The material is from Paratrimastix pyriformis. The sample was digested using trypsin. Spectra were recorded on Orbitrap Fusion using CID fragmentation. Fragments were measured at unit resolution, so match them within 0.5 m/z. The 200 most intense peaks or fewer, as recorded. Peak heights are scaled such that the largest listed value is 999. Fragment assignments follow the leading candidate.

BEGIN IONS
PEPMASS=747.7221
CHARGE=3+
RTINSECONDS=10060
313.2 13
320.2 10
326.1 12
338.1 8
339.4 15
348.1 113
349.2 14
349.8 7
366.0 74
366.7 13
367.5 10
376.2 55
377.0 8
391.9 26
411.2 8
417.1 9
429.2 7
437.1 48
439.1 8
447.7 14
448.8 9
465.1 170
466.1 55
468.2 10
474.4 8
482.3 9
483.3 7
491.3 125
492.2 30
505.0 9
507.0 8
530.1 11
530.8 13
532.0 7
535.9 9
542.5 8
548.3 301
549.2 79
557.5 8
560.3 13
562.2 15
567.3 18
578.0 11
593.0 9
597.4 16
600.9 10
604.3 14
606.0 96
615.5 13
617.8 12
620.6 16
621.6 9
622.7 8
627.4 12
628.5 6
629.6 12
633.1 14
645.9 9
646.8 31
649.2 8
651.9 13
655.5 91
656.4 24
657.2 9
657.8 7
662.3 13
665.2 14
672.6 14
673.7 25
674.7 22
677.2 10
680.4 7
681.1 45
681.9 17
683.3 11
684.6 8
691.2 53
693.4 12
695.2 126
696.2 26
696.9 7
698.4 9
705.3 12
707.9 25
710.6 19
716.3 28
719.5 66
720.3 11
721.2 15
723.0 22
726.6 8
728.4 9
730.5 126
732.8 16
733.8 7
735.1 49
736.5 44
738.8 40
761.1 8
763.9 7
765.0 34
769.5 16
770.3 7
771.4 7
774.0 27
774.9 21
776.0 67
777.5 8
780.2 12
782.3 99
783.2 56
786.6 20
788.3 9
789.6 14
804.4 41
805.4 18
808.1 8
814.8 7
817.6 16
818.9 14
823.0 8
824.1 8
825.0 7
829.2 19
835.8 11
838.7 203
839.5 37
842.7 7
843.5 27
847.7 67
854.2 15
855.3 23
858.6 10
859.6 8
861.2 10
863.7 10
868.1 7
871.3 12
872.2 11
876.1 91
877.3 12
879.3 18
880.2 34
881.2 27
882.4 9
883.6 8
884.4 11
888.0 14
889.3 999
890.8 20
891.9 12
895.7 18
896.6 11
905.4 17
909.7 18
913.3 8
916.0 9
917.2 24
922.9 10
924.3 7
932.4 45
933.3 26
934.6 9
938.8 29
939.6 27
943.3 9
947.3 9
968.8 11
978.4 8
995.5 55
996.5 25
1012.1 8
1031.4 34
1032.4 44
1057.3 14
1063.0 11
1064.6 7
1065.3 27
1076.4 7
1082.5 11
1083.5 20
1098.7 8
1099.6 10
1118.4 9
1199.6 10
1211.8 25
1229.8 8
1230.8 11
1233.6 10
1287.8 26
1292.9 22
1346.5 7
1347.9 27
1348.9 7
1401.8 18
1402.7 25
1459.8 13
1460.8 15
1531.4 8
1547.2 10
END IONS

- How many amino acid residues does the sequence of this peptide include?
  Residues: 19.

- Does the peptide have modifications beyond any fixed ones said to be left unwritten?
  Yes. Modification list: a TMT 6/10/11-plex tag on K19.

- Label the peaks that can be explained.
  376.2 y1; 491.3 y2; 548.3 y3; 695.2 y4; 782.3 y5; 606.0 y9++; 655.5 y10++; 719.5 y12++; 776.0 y13++; 889.3 y15++; 366.0 b3; 465.1 b4; 691.2 b6; 804.4 b7; 932.4 b9; 1031.4 b10; 673.7 b13++; 730.5 b14++; 774.0 b15++; 876.1 b17++; 348.1 b3-H2O or y4++; 466.1 b4 isotope; 492.2 y2 isotope; 549.2 y3 isotope; 696.2 y4 isotope; 783.2 y5 isotope; 805.4 b7 isotope

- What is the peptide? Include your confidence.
  DSYVPELGAVSDILSFGDK(+229.16) [high]

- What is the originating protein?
  Uncharacterized protein (PAPYR_2958, A0ABQ8UVE5), residues 197 to 215.